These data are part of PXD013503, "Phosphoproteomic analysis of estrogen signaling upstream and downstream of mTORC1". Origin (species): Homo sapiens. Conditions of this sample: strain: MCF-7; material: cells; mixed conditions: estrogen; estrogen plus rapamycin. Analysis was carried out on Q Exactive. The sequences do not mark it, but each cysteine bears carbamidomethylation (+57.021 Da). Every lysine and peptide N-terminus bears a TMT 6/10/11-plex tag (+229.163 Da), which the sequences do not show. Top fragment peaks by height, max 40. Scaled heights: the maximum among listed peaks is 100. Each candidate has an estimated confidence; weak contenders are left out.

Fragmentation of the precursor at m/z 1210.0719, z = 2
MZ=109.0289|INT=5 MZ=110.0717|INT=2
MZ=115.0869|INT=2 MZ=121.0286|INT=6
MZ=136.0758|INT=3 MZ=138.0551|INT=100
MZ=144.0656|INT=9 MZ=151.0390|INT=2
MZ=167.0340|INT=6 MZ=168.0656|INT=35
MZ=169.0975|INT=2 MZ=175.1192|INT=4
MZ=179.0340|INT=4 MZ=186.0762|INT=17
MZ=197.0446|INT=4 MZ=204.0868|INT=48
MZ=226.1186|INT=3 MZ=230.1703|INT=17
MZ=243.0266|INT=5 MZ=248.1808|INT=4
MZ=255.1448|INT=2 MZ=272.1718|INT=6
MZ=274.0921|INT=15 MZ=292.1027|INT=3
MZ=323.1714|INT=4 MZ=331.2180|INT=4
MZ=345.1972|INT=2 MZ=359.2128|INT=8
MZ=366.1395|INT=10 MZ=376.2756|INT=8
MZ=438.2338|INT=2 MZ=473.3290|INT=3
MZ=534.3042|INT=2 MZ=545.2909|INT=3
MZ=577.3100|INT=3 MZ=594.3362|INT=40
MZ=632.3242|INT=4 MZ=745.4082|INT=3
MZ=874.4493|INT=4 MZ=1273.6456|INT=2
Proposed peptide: EWSLESSPAQNWT(ph)PPQPR
Confidence: 40%
Runners-up: EWSLESS(ph)PAQNWTPPQPR 35%; EWSLES(ph)SPAQNWTPPQPR 20%
Precursor neutral mass: 2418.129 Da
Peak annotations (best match): 175.1192 [y1], 230.1703 [whole tag], 255.1448 [y2-17], 272.1718 [y2], 323.1714 [int PPQ], 331.2180 [a1], 359.2128 [b1], 545.2909 [b2], 577.3100 [y5-17], 594.3362 [y5], 632.3242 [b3], 745.4082 [b4], 874.4493 [b5], 1273.6456 [y11-98]